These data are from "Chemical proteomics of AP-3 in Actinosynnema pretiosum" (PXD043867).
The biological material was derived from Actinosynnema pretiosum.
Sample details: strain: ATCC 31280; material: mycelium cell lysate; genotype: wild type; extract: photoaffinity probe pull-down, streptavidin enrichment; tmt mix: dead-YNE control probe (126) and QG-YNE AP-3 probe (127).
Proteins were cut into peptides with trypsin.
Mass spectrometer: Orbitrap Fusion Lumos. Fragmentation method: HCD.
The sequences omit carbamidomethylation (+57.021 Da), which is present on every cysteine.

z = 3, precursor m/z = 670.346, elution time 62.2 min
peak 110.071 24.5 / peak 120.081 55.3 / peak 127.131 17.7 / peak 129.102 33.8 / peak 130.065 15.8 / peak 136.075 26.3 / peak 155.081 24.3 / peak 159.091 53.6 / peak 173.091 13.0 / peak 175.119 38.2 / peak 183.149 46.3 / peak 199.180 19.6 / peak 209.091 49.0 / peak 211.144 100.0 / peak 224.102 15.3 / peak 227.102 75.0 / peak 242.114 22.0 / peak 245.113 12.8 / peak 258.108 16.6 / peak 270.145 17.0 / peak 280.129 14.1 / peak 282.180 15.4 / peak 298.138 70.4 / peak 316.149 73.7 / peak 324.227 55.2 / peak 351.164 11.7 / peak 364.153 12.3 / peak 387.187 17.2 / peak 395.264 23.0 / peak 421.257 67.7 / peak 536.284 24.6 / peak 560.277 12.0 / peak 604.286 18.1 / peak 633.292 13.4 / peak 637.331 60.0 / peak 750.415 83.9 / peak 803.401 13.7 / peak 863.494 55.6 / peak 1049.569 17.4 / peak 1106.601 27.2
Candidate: (+42.01)-TTAAQPGSFGWLITDFVR
Probability: 90%
Modifications: acetylation on the N-terminus; Formula: C93H137N23O27; Bond coverage: 11 of 17; Measured neutral mass: 2008.016 Da; Residues whose order the peaks leave open: T1-T2, Q5-F9, F16-V17
Assigned peaks: 175.119 y1 | 421.257 y3 | 536.284 y4 | 637.331 y5 | 750.415 y6 | 863.494 y7 | 1049.569 y8 | 1106.601 y9 | 245.113 b2 | 316.149 b3 | 387.187 b4 | 803.401 y14-NH3²⁺ | 227.102 b2-H2O | 298.138 b3-H2O | 155.081 int. PG | 173.091 int. TA | 224.102 int. PGS-H2O | 242.114 int. PGS | 364.153 int. TDF | 120.081 imm. F | 159.091 imm. W